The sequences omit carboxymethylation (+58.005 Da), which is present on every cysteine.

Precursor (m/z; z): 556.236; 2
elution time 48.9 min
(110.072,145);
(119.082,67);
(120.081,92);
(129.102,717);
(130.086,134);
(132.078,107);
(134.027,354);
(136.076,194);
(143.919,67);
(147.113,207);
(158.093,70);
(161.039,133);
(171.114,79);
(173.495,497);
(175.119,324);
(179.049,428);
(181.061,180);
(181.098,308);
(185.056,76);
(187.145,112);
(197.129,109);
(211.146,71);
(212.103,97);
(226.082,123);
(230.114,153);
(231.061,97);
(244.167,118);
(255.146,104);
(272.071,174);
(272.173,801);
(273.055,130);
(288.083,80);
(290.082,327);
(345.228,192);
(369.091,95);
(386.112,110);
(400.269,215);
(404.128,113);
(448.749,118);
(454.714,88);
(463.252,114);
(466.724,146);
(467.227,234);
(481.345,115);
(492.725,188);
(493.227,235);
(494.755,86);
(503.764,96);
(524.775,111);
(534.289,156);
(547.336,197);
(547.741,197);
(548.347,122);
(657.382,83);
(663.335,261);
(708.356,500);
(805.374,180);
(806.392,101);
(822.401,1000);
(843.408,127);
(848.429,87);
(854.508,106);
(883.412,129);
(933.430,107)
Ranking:
1. CQNCFKPR (prob. 99%)
Modified residues: only the fixed ones
Formula: C45H70N14O15S2
Theoretical neutral mass: 1110.4586 Da
Share of listed intensity explained: 41%
Backbone bonds with an ion: 6 of 7
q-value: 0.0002
Source protein: Myosin phosphatase Rho-interacting protein (MPRIP, Q6WCQ1)
Protein positions: 22-29
Organism: Homo sapiens
Observed mass: 1110.457 Da
Order taken from the database: C1-Q2
Peak identities:
120.081 imm. F
134.027 a1
158.093 y1-NH3
175.119 y1
255.146 y2-NH3
272.071 b2-H2O
272.173 y2
273.055 b2-NH3
290.082 b2
386.112 b3-H2O
400.269 y3
404.128 b3
467.227 y7-NH3++
547.336 y4
708.356 y5
805.374 y6-NH3
822.401 y6
933.430 y7-NH3

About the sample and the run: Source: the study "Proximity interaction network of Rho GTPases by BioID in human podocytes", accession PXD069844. Species of origin: Homo sapiens. Experimental condition: material: immortalized podocytes, streptavidin pulldown; treatment: BioID bait Rac1; genotype: wild type. Enzyme: trypsin. The experiment used Orbitrap Fusion as its mass spectrometer.